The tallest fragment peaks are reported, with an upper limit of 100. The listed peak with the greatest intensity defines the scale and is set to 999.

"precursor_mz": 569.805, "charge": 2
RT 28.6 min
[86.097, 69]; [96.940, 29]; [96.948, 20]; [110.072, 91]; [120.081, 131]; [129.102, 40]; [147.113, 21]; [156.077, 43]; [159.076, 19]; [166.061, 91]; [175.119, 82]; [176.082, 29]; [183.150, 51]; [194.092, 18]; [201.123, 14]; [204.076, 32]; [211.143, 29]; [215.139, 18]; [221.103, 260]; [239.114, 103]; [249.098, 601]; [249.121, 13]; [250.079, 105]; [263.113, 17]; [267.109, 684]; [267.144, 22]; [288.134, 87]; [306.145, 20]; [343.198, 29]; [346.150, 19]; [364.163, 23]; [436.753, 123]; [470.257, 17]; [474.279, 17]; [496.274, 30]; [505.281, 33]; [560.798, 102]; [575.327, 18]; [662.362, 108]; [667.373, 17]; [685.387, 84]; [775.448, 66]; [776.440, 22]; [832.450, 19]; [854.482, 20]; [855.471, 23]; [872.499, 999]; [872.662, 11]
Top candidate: EHPLSTWIR (high, 99%)
Mods: none
Formula: C52H79N15O14
Theoretical neutral mass: 1137.5931 Da
Share of listed intensity explained: 75%
Bonds covered: 7 of 8
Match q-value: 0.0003
Source protein: non-specific serine/threonine protein kinase (PSYICH_LOCUS4557, A0A9P0CR31)
Neutral mass: 1137.595 Da
Annotated peaks: immonium L/I = 86.10 | immonium H = 110.07 | y1 = 175.12 | int. PL-CO = 183.15 | int. LS = 201.12 | int. PL = 211.14 | a2 = 239.11 | b2-H2O = 249.10 | b2 = 267.11 | int. TW = 288.13 | b3-H2O = 346.15 | b3 = 364.16 | y7 2+ = 436.75 | y3 = 474.28 | y8-H2O 2+ = 496.27 | y8 2+ = 505.28 | precursor-H2O 2+ = 560.80 | y4 = 575.33 | y5 = 662.36 | y6 = 775.45 | y7-H2O = 854.48 | y7-NH3 = 855.47 | y7 = 872.50

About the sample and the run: Derived from Psylliodes chrysocephalus. For digestion, trypsin was used. Instrument and fragmentation method: Q Exactive, HCD.